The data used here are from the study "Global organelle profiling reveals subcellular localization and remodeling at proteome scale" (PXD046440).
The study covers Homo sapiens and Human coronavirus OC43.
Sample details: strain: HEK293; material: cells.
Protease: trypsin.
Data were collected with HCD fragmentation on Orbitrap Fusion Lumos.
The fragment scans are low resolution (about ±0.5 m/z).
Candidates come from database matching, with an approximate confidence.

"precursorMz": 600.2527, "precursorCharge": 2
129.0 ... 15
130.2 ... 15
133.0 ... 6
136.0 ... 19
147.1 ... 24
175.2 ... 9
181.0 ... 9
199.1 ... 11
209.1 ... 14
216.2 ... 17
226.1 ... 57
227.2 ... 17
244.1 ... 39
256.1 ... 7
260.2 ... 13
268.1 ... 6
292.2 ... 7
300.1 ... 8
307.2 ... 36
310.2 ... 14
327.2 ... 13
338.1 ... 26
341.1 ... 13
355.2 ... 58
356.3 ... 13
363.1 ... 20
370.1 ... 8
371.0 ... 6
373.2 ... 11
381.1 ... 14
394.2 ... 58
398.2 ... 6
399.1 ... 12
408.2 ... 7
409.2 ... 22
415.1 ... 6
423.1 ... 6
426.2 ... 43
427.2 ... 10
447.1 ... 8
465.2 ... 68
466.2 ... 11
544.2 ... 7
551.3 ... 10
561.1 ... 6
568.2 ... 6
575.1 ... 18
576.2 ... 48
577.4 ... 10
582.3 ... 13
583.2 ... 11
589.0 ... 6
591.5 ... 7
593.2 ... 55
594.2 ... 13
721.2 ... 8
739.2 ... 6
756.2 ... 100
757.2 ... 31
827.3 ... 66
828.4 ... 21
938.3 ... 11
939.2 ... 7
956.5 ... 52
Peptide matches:
1) ENEAYQASC[+57.0215]K [99%]
Mass error: -1.3 ppm
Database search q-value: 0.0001
From protein: Tubulin delta chain (TUBD1, Q9UJT1)
Precursor neutral mass: 1198.491 Da
Order not shown by the fragments: E1-N2
Marked peaks:
y1-H2O 129.0
y1-NH3 130.2
immonium Y 136.0
y1 147.1
a2 216.2
b2-H2O 226.1
b2 244.1
y2 307.2
b3-H2O 355.2
b3-H2O iso1 356.3
b3 373.2
y3 394.2
b4-H2O 426.2
y4 465.2
y4 iso1 466.2
precursor-H2O++ 591.5
y5 593.2
y5 iso1 594.2
y6-NH3 739.2
y6 756.2
y6 iso1 757.2
y7 827.3
y7 iso1 828.4
y8 956.5